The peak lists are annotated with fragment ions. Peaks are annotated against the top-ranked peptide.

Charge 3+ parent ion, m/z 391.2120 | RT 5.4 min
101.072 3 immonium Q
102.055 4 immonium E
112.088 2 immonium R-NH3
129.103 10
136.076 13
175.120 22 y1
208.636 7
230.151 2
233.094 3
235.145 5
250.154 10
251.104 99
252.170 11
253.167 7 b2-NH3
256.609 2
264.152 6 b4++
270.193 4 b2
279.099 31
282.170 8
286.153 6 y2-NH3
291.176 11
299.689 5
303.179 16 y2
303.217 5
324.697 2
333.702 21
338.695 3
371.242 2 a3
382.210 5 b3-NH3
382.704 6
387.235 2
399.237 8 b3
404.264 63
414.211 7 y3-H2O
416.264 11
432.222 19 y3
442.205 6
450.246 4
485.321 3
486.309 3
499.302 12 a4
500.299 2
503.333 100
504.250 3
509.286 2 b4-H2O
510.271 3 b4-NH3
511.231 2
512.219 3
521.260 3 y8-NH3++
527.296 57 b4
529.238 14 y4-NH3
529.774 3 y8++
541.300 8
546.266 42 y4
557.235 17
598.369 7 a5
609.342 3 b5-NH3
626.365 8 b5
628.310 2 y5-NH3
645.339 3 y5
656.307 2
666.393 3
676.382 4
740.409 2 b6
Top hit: LREQVNEQR
Conf.: 99%
Modified residues: none | Molecular formula: C47H82N18O17 | Matched intensity: 36% | Cleavages seen: 8 of 8 | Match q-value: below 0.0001 | Residues whose order the peaks leave open: none

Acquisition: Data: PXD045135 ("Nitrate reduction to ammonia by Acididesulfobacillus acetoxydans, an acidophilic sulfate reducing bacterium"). Organism: Acididesulfobacillus acetoxydans. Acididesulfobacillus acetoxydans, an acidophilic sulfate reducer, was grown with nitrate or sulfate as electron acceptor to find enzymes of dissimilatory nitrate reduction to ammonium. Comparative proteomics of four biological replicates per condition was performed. Conditions of this sample: strain: DSM 29876; material: cells; medium: anoxic basal medium with glycerol and yeast extract; time: mid-exponential phase; treatment: nitrate as electron acceptor (20 mM nitrate). The enzyme used for digestion was trypsin. The fragmentation method was HCD, and the measurements were made on Orbitrap Exploris 480.